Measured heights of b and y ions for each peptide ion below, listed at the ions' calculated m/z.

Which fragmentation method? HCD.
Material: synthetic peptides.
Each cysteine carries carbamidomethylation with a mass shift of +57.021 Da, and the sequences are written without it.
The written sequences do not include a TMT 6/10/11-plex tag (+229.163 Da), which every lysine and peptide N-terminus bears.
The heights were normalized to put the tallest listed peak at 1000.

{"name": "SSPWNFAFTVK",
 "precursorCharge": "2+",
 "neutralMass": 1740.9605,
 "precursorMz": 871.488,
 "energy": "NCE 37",
 "mz": [317.202, 376.276, 404.234, 471.287, 475.344, 501.287, 576.392, 687.366, 723.460, 794.497, 801.409, 941.566, 948.478, 1019.515, 1055.609, 1166.583, 1241.688, 1338.741, 1366.699, 1425.773],
 "intensity": [290, 1000, 420, 20, 290, 20, 260, 100, 240, 200, 260, 110, 160, 150, 90, 70, 30, 90, 60, 20],
 "ion": ["b1", "y1", "b2", "y6^2+", "y2", "b3", "y3", "b4", "y4", "y5", "b5", "y6", "b6", "b7", "y7", "b8", "y8", "y9", "b10", "y10"]}

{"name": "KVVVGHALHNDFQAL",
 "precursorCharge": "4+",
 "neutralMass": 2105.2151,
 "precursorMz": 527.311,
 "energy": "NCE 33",
 "mz": [132.102, 203.139, 294.218, 343.752, 360.243, 383.922, 393.286, 442.820, 467.303, 471.331, 505.317, 539.860, 543.659, 575.379, 592.682, 631.921, 635.368, 659.047, 700.451, 814.985, 888.520],
 "intensity": [200, 120, 30, 20, 40, 30, 40, 30, 70, 80, 200, 120, 1000, 190, 320, 190, 250, 30, 30, 30, 20],
 "ion": ["y1", "y2", "b1^2+", "b2^2+", "b6^3+", "b7^3+", "b3^2+", "b4^2+", "b9^3+", "b5^2+", "b10^3+", "b6^2+", "b11^3+", "b7^2+", "b12^3+", "b8^2+", "b13^3+", "b14^3+", "b9^2+", "b11^2+", "b12^2+"]}

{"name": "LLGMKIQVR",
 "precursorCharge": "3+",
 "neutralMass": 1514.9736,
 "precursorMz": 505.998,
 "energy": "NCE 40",
 "mz": [175.119, 274.187, 343.254, 402.246, 436.798, 456.338, 501.333, 513.360, 515.330, 530.829, 557.875, 587.371, 621.904, 644.400, 671.438, 872.588, 1003.628, 1060.650, 1173.734],
 "intensity": [660, 60, 380, 60, 20, 140, 1000, 280, 80, 180, 340, 380, 410, 230, 180, 30, 20, 110, 80],
 "ion": ["y1", "y2", "b1", "y3", "y5^2+", "b2", "b5^2+", "b3", "y4", "y7^2+", "b6^2+", "y8^2+", "b7^2+", "b4", "b8^2+", "y5", "y6", "y7", "y8"]}

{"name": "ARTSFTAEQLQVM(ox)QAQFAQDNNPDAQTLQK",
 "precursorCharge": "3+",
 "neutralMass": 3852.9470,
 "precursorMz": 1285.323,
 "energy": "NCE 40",
 "mz": [301.207, 376.276, 447.256, 457.308, 504.334, 547.296, 611.325, 617.418, 667.867, 718.466, 731.896, 781.430, 792.457, 846.525, 854.948, 893.504, 917.562, 918.977, 954.496, 964.541, 1018.525, 1032.589, 1093.584, 1129.641, 1221.642, 1243.684, 1334.727, 1357.727, 1462.785, 1561.854],
 "intensity": [80, 890, 60, 60, 780, 330, 870, 550, 460, 620, 1000, 380, 100, 280, 90, 60, 590, 80, 80, 140, 40, 110, 450, 820, 350, 120, 240, 40, 260, 40],
 "ion": ["b1", "y1", "b6^2+", "b2", "y2", "b8^2+", "b9^2+", "y3", "b10^2+", "y4", "b11^2+", "b12^2+", "b5", "y5", "b13^2+", "b6", "y6", "b14^2+", "b15^2+", "b7", "b16^2+", "y7", "b8", "y8", "b9", "y9", "b10", "y10", "b11", "b12"]}

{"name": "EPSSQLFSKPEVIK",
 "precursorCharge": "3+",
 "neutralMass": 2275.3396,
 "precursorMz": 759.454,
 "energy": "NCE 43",
 "mz": [359.213, 376.276, 456.266, 489.360, 543.298, 588.428, 629.910, 630.330, 703.445, 717.471, 731.919, 758.388, 814.524, 844.967, 871.472, 894.501, 959.574, 1018.541, 1105.573, 1405.882],
 "intensity": [1000, 780, 60, 320, 90, 200, 60, 80, 110, 90, 110, 320, 900, 60, 200, 50, 110, 160, 120, 40],
 "ion": ["b1", "y1", "b2", "y2", "b3", "y3", "y7^2+", "b4", "y8^2+", "y4", "b9^2+", "b5", "y5", "b11^2+", "b6", "b12^2+", "y13^2+", "b7", "b8", "y8"]}

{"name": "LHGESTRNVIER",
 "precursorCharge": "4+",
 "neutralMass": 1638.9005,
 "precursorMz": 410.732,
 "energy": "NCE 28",
 "mz": [175.119, 240.660, 269.171, 304.162, 333.692, 337.524, 343.254, 375.539, 408.561, 417.246, 433.225, 444.257, 480.313, 487.773, 489.270, 516.314, 552.294, 562.804, 580.805, 612.338, 630.357],
 "intensity": [109, 457, 130, 65, 130, 43, 304, 43, 65, 109, 87, 43, 65, 435, 43, 22, 217, 22, 1000, 65, 43],
 "ion": ["y1", "b2^2+", "b3^2+", "y2", "b4^2+", "b7^3+", "b1", "b8^3+", "b9^3+", "y3", "y11^3+", "y7^2+", "b2", "y8^2+", "b11^3+", "y4", "y9^2+", "b8^2+", "y10^2+", "b9^2+", "y5"]}

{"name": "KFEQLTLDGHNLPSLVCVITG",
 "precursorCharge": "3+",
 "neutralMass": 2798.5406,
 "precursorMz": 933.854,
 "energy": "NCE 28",
 "mz": [177.087, 290.171, 549.270, 552.845, 603.368, 659.910, 717.424, 745.935, 814.464, 871.486, 928.028, 945.507, 1020.070, 1076.612, 1126.146, 1206.161, 1255.696, 1312.238],
 "intensity": [235, 118, 88, 29, 88, 59, 176, 59, 176, 353, 1000, 88, 118, 265, 588, 294, 412, 88],
 "ion": ["y2", "y3", "y5", "b5^2+", "b6^2+", "b7^2+", "b8^2+", "b9^2+", "b10^2+", "b11^2+", "b12^2+", "y9", "b14^2+", "b15^2+", "b16^2+", "b17^2+", "b18^2+", "b19^2+"]}

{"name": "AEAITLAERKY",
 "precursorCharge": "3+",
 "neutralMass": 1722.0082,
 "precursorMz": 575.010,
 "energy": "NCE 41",
 "mz": [301.207, 348.224, 430.250, 501.287, 504.806, 539.339, 555.329, 592.845, 611.871, 614.371, 647.390, 695.440, 711.911, 715.419, 824.483, 828.503, 895.520, 899.540, 1008.604, 1028.583, 1109.652, 1222.736, 1293.773],
 "intensity": [212, 165, 471, 1000, 59, 353, 82, 118, 82, 741, 200, 59, 200, 788, 82, 200, 129, 188, 106, 118, 306, 129, 82],
 "ion": ["b1", "y3^2+", "b2", "b3", "y6^2+", "y2", "y7^2+", "b9^2+", "y8^2+", "b4", "y9^2+", "y3", "y10^2+", "b5", "y4", "b6", "y5", "b7", "y6", "b8", "y7", "y8", "y9"]}